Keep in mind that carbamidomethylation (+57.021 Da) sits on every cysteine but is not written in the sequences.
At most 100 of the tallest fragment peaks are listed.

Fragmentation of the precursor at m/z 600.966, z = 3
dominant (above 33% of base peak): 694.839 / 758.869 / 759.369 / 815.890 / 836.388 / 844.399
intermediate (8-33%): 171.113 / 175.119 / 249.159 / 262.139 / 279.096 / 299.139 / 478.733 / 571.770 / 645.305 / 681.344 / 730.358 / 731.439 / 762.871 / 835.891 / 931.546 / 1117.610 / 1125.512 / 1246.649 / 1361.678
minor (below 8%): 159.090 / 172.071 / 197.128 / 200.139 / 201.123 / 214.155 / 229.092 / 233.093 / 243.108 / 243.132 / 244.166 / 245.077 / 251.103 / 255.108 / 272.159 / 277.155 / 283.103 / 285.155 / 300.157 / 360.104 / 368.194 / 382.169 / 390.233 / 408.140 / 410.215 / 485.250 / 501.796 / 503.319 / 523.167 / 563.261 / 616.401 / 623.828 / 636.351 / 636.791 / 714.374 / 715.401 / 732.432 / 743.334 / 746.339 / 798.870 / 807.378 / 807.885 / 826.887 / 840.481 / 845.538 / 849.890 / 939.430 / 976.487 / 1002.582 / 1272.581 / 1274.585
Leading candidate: IYYDEDASLDILKDK
ID confidence: very high
Modifications: none
Formula: C81H125N17O29
Theoretical neutral mass: 1799.8829 Da
Explained intensity: 42%
Backbone bonds with an ion: 11 of 14
Protein: Ketol-acid reductoisomerase (NADP(+)) (ilvC, O67289)
Observed mass: 1799.876 Da
Matched peaks: {"249.16": "a2", "262.14": "y2", "272.16": "int. ASL", "277.16": "b2", "360.10": "int. DED", "390.23": "y3", "408.14": "int. YDE", "501.80": "y9++", "503.32": "y4", "523.17": "int. YDED", "616.40": "y5", "623.83": "y11++", "681.34": "y12++", "762.87": "y13++", "835.89": "y14-NH3++", "836.39": "y14-NH3++ isotope", "844.40": "y14++", "931.55": "y8", "1002.58": "y9", "1117.61": "y10", "1246.65": "y11", "1361.68": "y12"}

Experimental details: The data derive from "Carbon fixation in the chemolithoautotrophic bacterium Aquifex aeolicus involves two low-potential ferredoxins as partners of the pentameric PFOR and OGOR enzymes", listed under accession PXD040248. Organism: Aquifex aeolicus. Recorded for this sample: strain: VF5; material: cells; medium: SME mineral medium with H2/CO2 and thiosulfate; time: late exponential phase; extract: soluble fraction. Digested with trypsin. Fragmentation: HCD; instrument: Q Exactive.